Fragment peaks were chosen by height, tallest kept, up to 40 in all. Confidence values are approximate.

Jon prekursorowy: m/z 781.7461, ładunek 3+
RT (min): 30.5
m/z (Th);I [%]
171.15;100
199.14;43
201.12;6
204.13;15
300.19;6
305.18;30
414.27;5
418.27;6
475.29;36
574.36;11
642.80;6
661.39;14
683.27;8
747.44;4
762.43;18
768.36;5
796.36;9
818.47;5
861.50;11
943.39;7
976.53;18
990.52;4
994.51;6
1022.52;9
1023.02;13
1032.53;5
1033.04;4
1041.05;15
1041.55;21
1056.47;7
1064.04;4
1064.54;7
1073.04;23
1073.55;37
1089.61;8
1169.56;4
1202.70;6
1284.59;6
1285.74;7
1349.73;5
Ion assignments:
mz,ion
171.15,a2
199.14,b2
1073.55,y21++ isotope
475.29,y5
305.18,y3
1073.04,y21++
1041.55,y21-CH4SO++ isotope
976.53,y10
762.43,y8
204.13,y2
1041.05,y21-CH4SO++
661.39,y7
1023.02,y20++ isotope
861.50,y9
574.36,y6
1022.52,y20++
1089.61,y11
1285.74,y13-CH4SO
1064.54,y21-NH3++
201.12,y4-NH3++
418.27,y4
1202.70,y12
300.19,b3
1349.73,y13
990.52,y20-CH4SO++
1064.04,y21-H2O++
Leading candidate: VVTGGTDNHLM[Oxidation]LLDVTSVGLTGK (confidence 99%)
Chemical formula: C100H171N27O35S | Precursor mass error: +0.6 ppm | Share of listed intensity explained: 85% | Cleavages seen: 14 of 22 | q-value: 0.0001 | Species: Coprothermobacter proteolyticus | Precursor neutral mass: 2342.216 Da | Stretches of unproven order: G4-L10, G22-K23

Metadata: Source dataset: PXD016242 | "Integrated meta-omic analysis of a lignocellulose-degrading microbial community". The sample: organism: SEM1b microbial consortium (Ruminiclostridium thermocellum, Coprothermobacter proteolyticus, Methanothermobacter thermautotrophicus and others); material: cells from culture; medium: spruce cellulose medium; time: 18 h. For digestion, trypsin was used. Mass spectrometer Q Exactive, fragmentation HCD.